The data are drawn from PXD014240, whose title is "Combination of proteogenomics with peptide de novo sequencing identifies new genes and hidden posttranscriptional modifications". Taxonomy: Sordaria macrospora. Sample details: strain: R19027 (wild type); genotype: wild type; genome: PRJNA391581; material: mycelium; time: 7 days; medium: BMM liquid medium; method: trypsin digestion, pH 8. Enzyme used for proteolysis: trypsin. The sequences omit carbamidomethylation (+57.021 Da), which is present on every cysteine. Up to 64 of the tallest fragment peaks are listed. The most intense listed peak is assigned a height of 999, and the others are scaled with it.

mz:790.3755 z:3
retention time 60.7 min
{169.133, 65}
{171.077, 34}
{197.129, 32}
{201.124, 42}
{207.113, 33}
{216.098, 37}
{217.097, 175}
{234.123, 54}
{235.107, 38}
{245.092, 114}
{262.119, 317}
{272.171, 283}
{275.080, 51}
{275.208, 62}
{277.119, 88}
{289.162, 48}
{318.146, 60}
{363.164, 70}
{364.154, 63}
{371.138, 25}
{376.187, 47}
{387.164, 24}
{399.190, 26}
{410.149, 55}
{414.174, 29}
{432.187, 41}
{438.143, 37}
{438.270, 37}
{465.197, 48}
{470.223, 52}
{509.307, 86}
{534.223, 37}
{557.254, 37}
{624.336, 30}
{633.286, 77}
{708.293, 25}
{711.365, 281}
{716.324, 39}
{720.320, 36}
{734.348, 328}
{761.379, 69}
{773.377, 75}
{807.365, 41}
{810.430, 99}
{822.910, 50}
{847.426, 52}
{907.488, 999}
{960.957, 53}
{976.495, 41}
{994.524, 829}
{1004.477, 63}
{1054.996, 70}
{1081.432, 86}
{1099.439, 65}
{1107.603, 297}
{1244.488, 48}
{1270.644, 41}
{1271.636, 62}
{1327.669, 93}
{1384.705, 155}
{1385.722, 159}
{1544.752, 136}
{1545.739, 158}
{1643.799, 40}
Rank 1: FNTSFEVCGGYLSPVSDAYKK
Estimated confidence: almost certain
Cleavages seen: 16 of 20
Source protein: Nicotinamide-nucleotide adenylyltransferase (SMACR_06194, A0A8S8ZVB4)
Residues: 77-97
Protein's organism: Sordaria macrospora
Measured neutral mass: 2368.105 Da
Order not fixed by the main ion series: F1-N2, S4-E6
Assignments: internal PV-CO 169.13; internal PV 197.13; internal LS 201.12; internal SF-CO 207.11; internal NT 216.10; internal SF-H2O 217.10; a2 234.12; internal SF 235.11; b2-NH3 245.09; b2 262.12; internal CGG 275.08; y2 275.21; internal FE 277.12; b3 363.16; internal FEV 376.19; b4-H2O 432.19; internal CGGY 438.14; y3 438.27; internal TSFE 465.20; internal PVSDA 470.22; y4 509.31; y5 624.34; internal PVSDAY 633.29; b6-H2O 708.29; y6 711.37; b7-H2O 807.37; y7 810.43; y8 907.49; y9-H2O 976.50; y9 994.52; b10-H2O 1081.43; b10 1099.44; y10 1107.60; b11-H2O 1244.49; y11 1270.64; y11 13C 1271.64; y12 1327.67; y13 1384.71; y14 1544.75; y15 1643.80